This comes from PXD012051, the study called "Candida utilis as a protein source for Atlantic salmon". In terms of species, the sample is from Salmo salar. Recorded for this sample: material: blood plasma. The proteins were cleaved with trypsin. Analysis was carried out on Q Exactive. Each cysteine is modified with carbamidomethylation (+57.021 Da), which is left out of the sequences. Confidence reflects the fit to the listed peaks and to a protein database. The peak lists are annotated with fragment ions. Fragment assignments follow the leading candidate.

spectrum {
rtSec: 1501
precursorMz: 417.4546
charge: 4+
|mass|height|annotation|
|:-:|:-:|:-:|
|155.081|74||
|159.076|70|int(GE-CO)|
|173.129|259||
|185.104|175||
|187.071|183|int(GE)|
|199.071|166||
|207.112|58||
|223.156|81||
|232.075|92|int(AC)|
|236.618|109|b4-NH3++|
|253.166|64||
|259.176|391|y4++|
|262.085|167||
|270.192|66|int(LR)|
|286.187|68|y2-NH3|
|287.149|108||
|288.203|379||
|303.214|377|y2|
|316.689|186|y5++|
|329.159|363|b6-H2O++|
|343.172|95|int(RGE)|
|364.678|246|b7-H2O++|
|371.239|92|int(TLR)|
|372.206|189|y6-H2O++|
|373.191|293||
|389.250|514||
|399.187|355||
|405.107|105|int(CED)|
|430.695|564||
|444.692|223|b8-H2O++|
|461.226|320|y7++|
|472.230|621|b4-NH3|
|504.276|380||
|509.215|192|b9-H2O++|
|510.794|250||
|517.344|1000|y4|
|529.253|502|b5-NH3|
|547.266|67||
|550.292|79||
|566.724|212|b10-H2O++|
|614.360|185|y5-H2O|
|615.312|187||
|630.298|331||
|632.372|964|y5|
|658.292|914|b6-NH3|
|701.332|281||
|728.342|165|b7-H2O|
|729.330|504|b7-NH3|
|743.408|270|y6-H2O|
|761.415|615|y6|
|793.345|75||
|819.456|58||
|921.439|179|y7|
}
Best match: QGFRGEACEDTLRK 0.90
Modifications: only the fixed ones
Formula: C68H111N23O24S
Precursor mass error: -0.0 ppm
Bonds covered: 5 of 13
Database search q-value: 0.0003
Precursor neutral mass: 1665.789 Da